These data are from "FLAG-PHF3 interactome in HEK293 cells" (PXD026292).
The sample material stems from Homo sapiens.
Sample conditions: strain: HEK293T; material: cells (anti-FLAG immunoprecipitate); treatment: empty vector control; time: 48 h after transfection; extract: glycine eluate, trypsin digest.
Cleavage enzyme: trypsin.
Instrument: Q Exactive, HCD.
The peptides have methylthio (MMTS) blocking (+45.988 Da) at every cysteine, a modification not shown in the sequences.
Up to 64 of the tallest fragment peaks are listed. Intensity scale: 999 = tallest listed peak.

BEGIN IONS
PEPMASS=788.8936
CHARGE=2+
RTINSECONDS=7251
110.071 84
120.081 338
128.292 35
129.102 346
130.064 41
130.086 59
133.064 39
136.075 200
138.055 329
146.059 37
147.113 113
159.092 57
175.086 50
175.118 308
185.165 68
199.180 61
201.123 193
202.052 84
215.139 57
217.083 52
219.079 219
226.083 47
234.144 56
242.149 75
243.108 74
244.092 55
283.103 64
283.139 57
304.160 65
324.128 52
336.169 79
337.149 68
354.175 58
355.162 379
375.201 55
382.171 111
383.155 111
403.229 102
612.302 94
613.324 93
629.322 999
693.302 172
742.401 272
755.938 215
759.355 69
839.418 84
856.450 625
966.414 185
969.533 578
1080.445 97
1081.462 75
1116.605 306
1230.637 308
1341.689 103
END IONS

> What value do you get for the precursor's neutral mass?
Result 1575.773 Da; calc: (m/z − 1.00728) × 2.

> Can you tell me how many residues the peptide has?
Its length is 13 residues.

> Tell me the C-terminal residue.
Arginine (R).

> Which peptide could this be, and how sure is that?
1. AM[+15.9949]QNFLNLPEVER - almost certain

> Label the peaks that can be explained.
175.12: y1+, 304.16: y2+, 403.23: y3+, 629.32: y5+, 742.40: y6+, 856.45: y7+, 969.53: y8+, 1116.61: y9+, 1230.64: y10+, 219.08: b2+, 612.30: y5-NH3+, 839.42: y7-NH3+, 283.14: b3-CH4SO+, 243.11: internal-QN, 375.20: internal-NFL, 120.08: F immonium

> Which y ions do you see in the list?
y1, y2, y3, y5, y6, y7, y8, y9 and y10.

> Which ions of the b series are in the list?
b2.

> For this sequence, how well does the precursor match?
The calculated value is m/z 788.8930, and the resulting error is +0.7 ppm.

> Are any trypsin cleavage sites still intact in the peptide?
No, none.